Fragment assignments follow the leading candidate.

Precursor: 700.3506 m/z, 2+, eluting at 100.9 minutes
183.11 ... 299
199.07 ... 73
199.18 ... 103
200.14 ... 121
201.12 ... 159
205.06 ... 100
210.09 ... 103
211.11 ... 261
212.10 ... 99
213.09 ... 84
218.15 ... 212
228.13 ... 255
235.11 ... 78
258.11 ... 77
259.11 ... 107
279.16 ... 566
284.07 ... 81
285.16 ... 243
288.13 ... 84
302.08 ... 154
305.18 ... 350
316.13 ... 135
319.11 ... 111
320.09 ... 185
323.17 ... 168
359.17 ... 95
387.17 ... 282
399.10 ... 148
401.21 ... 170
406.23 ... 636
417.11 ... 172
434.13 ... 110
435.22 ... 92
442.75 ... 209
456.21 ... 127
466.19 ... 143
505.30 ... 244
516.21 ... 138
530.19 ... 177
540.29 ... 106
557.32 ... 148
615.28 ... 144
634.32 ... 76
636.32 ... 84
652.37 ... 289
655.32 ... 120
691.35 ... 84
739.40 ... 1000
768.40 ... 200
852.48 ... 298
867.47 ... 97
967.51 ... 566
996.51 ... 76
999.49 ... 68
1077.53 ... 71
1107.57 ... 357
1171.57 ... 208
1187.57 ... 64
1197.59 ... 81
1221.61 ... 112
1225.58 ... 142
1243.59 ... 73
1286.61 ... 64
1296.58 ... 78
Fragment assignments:
  387.17 b4
  442.75 y7 2+
  768.40 y6-NH3
  401.21 y3
  557.32 y4
  615.28 b6
  1225.58 b11
  516.21 b5
  316.13 b3
  655.32 y5-NH3
  259.11 b2
  540.29 y4-NH3
  867.47 y7-NH3
  359.17 a4
  288.13 a3
  691.35 precursor-H2O 2+
  636.32 y11-NH3 2+
  1197.59 a11
  258.11 int GAE
  996.51 y8-NH3
  999.49 b9
Ranking: {"(pyro)-QFGAEVIDRPER": "99%"}
Mods: cyclisation to pyroglutamate on the N-terminus; Elemental formula: C61H94N18O20; Theoretical neutral mass: 1398.6892 Da; Bond coverage: 8 of 11; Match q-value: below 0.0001; Source protein: Acylneuraminate cytidylyltransferase (neuA, Q8KDA1); Taxon: Chlorobaculum tepidum; Observed mass: 1398.687 Da
Probably mixed in: INGM(ox)DISFVTSAK (2+), giving y2 218.15, b2 228.13, b3 285.16, y3 305.18, y4 406.23, y5 505.30, y6 652.37, y7 739.40, y8 852.48, y9 967.51, y11 1171.57

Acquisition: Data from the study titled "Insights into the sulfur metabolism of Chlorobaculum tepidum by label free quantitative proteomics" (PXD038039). Derived from Chlorobaculum tepidum TLS. Sample details: material: whole cell lysate; time: 40 hours post incubation. The protein sample was treated with trypsin for digestion. For these spectra the fragmentation method was HCD.